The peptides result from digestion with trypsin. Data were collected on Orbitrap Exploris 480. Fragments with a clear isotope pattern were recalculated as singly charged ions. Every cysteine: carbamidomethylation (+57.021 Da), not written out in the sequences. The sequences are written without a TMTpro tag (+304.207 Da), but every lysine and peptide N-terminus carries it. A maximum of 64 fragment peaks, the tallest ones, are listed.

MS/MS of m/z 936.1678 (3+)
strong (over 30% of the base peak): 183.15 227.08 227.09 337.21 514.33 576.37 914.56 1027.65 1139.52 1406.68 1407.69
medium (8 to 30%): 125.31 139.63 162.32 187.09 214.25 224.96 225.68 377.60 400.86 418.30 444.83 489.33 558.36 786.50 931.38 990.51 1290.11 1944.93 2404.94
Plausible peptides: {"IASPLQIMIEGPIGGAAFNNEFGR": "90%"}
Formula: C120[13C]7H201N31[15N]2O36S; Precursor mass error: +0.3 ppm; Explained intensity: 46%; Bond coverage: 8 of 23; Observed mass: 2805.482 Da; Stretches of unproven order: P4-L5, M8-E10, G11-I13, G14-R24
Ion assignments: 418.30 -> b1, 489.33 -> b2, 558.36 -> b3-H2O, 576.37 -> b3, 786.50 -> b5, 914.56 -> b6, 1027.65 -> b7, 1139.52 -> y11, 1406.68 -> y14, 1407.69 -> y14 M+1